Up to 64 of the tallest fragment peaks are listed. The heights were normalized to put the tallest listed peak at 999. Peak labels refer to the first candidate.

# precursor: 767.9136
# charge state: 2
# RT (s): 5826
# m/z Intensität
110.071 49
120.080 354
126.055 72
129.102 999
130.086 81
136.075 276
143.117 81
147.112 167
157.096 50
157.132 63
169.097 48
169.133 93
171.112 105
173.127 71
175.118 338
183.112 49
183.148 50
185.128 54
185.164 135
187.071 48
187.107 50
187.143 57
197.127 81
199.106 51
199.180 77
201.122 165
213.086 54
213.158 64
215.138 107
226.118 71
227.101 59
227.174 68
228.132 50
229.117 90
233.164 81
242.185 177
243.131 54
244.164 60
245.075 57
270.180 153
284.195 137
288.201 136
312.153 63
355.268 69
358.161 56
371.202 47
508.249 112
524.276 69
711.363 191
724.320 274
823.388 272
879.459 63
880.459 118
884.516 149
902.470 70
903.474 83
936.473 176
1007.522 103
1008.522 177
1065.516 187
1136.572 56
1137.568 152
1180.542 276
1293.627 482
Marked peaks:
ion	m/z
y11	1293.627
imm F	120.080
y1	175.118
y10	1180.542
y6	724.320
y7	823.388
y12++	711.363
y9	1065.516
b2	242.185
y8	936.473
y4	508.249
b3	355.268
internal LDE	358.161
ID: IKLDELVSEGFER
Estimated confidence: 90%
Chemical formula: C68H111N17O23 | Mass error: +5.7 ppm | Explained intensity: 36% | Measured neutral mass: 1533.813 Da | Residues the ladder does not order: S8-E9, G10-E12

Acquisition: Protein digestion was performed with trypsin. The peptide ions were fragmented by HCD; the mass spectrometer was Q Exactive Plus.